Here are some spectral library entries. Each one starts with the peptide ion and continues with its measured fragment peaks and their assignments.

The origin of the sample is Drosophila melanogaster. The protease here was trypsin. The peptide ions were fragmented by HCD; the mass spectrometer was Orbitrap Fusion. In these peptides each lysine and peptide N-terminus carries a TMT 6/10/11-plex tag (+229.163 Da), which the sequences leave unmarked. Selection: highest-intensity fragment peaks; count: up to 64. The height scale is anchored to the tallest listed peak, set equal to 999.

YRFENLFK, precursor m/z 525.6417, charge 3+
	120.081 519 [F immonium]
	218.150 52
	221.160 72
	230.170 589 [cleaved tag]
	275.171 143 [b2++]
	368.229 46
	376.276 982 [y1]
	393.234 80 [b1]
	399.229 176
	402.218 109
	410.260 48
	413.226 208 [b4++]
	421.740 68
	443.281 48
	449.238 77
	456.250 100
	463.308 88
	470.248 240 [b5++]
	487.308 52
	504.312 54
	505.318 377
	507.311 53
	512.793 272
	519.967 85 [prec-NH3+++]
	523.344 943 [y2]
	532.308 286 [b2-NH3]
	549.287 73
	572.324 55
	586.326 71
	600.324 84 [b7++]
	609.330 236
	618.402 139
	636.428 227 [y3]
	651.382 88
	663.330 129
	673.377 150
	679.376 317 [b3-NH3]
	700.383 84
	700.884 116
	701.887 130
	708.896 494
	709.396 999
	732.392 60
	733.445 67 [y4-NH3]
	750.471 200 [y4]
	764.378 72
	780.424 66
	792.373 224
	808.420 307 [b4-NH3]
	825.446 70 [b4]
	879.514 54 [y5]
	894.468 56
	922.463 319 [b5-NH3]
	939.441 48
	939.490 107 [b5]
	1024.579 113 [a6]
	1026.583 79 [y6]
	1035.547 71 [b6-NH3]
	1052.573 58 [b6]
	1171.647 72 [a7]
	1199.640 60 [b7]
	1258.658 102
	1260.660 119
	1264.677 168
Posterior probability: 99%

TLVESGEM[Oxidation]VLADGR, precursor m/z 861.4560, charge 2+
	158.092 65 [y1-NH3]
	173.150 33
	175.119 137 [y1]
	175.156 23
	176.160 55
	186.153 33
	188.160 44
	215.114 49 [y2-NH3]
	230.170 577 [cleaved tag]
	232.140 711 [y2]
	248.181 69
	273.212 38
	287.191 53
	303.223 93 [a1]
	315.259 32
	331.218 251 [b1]
	343.254 27
	345.197 43
	347.167 39 [y3]
	376.275 122
	400.275 30
	416.307 66 [a2]
	418.204 33 [y4]
	426.291 29 [b2-H2O]
	444.302 282 [b2]
	463.308 24
	472.215 95
	515.375 57 [a3]
	516.157 24
	531.288 38 [y5]
	543.370 207 [b3]
	628.341 26
	630.357 53 [y6]
	644.419 36 [a4]
	672.413 202 [b4]
	689.357 25
	701.380 60
	713.394 90 [y7-CH4SO]
	759.445 89 [b5]
	786.432 95
	794.413 45
	808.428 68
	816.466 72 [b6]
	820.446 55
	828.994 24
	829.451 999 [prec-CH4SO++]
	853.940 39
	899.458 59 [y9-CH4SO]
	917.514 76 [a7]
	945.509 185 [b7]
	986.490 156 [y10-CH4SO]
	1028.546 137 [b8-CH4SO]
	1073.603 52
	1092.543 40 [b8]
	1115.533 139 [y11-CH4SO]
	1127.614 87 [b9-CH4SO]
	1214.600 121 [y12-CH4SO]
	1240.697 37 [b10-CH4SO]
	1327.684 100 [y13-CH4SO]
	1426.760 85 [b12-CH4SO]
	1428.731 66
	1482.755 24
	1499.767 77
	1500.768 180
Posterior probability: 90%